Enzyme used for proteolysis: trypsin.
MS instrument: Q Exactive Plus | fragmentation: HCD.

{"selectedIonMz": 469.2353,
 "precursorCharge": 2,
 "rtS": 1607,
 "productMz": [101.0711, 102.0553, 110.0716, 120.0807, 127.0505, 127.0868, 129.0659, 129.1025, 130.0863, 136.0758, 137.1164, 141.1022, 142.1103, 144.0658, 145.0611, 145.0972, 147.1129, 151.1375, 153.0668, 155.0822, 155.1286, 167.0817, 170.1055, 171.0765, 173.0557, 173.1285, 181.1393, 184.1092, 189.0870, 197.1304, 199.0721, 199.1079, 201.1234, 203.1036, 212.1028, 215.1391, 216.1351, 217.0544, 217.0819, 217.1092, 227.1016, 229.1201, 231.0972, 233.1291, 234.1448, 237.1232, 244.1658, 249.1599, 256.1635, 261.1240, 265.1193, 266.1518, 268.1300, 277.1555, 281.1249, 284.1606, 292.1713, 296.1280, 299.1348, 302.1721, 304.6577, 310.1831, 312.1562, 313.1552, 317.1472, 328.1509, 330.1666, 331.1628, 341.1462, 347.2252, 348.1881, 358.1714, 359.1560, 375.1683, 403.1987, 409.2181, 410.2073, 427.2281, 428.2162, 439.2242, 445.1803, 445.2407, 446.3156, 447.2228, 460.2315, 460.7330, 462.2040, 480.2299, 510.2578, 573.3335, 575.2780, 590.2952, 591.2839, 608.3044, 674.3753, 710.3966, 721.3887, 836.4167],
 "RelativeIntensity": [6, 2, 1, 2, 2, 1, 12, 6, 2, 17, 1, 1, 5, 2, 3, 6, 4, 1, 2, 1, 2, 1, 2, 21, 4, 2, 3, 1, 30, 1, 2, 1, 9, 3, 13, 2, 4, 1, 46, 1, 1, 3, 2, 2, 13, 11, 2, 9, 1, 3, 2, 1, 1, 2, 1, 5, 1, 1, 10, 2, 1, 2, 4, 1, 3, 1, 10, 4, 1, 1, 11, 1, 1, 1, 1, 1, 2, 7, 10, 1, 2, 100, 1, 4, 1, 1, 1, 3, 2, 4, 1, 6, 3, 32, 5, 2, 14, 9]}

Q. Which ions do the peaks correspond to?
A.
y1 147.1129
y2 234.1448
y3 348.1881
y4 445.2407
y5 608.3044
y5(2+) 304.6577
y6 721.3887
y7 836.4167
b2 217.0819
b3 330.1666
y1-H2O 129.1025
y1-NH3 130.0863
y2-H2O 216.1351
y3-NH3 331.1628
y4-H2O 427.2281
y4-NH3 428.2162
y5-H2O 590.2952
y5-NH3 591.2839
b2-H2O 199.0721
b3-H2O 312.1562
a2 189.0870
a3 302.1721
parent-H2O(2+) 460.2315
int. PN-CO 184.1092
int. DL-CO 201.1234
int. PN 212.1028
int. DL 229.1201
int. YP-CO 233.1291
int. LY-CO 249.1599
int. YP 261.1240
int. LY 277.1555
int. PNS-H2O 281.1249
int. PNS 299.1348
int. YPN 375.1683
imm Y 136.0758

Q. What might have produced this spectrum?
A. TDLYPNSK (confidence 99%)